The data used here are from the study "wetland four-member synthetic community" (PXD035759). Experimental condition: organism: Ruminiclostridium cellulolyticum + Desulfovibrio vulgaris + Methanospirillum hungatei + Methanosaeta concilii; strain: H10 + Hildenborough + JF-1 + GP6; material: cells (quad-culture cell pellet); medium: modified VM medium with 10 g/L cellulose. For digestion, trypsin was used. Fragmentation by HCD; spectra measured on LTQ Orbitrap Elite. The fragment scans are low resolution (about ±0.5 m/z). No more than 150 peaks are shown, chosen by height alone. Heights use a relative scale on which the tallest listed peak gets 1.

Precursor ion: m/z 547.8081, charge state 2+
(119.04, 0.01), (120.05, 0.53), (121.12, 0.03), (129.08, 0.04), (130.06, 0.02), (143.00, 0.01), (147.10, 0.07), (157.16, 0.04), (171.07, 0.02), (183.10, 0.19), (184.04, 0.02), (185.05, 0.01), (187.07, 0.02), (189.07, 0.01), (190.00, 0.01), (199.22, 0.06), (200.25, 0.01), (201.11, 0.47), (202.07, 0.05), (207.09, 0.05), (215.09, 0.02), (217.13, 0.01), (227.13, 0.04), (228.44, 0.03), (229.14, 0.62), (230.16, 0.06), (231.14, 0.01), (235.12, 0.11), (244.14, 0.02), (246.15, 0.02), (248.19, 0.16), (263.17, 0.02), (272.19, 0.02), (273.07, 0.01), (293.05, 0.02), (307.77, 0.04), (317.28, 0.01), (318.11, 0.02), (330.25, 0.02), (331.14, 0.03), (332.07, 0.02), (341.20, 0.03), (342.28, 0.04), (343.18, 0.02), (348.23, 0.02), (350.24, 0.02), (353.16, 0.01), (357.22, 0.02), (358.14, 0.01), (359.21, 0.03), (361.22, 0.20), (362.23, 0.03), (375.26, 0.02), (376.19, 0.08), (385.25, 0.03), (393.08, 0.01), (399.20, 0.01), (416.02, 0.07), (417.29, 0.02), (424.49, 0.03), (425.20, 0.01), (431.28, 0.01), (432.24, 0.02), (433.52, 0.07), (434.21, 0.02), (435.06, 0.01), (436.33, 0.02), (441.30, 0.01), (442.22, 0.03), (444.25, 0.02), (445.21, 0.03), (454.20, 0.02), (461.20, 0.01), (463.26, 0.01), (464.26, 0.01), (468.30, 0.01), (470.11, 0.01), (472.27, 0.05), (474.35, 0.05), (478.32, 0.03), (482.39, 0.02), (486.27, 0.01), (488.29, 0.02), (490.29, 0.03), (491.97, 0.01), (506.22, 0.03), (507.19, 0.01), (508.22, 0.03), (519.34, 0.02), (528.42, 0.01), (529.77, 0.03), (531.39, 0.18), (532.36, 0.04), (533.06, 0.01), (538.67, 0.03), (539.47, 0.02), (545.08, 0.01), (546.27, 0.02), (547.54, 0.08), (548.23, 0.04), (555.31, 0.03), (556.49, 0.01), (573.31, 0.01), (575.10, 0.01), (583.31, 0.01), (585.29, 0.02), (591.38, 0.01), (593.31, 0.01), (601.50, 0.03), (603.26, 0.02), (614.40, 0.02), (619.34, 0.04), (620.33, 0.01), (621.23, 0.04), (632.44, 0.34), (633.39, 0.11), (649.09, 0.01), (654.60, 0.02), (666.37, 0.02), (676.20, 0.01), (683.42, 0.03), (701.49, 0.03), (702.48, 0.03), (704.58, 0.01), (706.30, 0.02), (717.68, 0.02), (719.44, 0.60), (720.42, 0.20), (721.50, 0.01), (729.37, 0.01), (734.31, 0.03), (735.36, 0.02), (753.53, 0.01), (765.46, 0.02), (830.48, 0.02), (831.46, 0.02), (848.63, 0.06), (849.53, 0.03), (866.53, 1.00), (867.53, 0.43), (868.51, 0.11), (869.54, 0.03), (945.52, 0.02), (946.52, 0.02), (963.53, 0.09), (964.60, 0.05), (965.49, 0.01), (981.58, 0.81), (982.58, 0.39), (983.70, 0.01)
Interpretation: IDFSTGILTK - 99%
Elemental formula: C50H83N11O16
Theoretical neutral mass: 1093.6019 Da
Mass error: -0.3 ppm
Share of listed intensity explained: 68%
Bonds covered: 9 of 9
Organism: Ruminiclostridium cellulolyticum
Peak assignments: y8 at 866.53, y9 at 981.58, b2 at 229.14, y7 at 719.44, imm. F at 120.05, a2 at 201.11, y8+i at 867.53, y9+i at 982.58, y6 at 632.44, y3 at 361.22, y7+i at 720.42, y5 at 531.39, y2 at 248.19, y6+i at 633.39, y9-H2O at 963.53, b3 at 376.19, y1 at 147.10, y4 at 474.35, y5+i at 532.36, y1-H2O at 129.08, b6 at 621.23, b7 at 734.31, y7-H2O at 701.49, y3+i at 362.23, b4-H2O at 445.21, b7+i at 735.36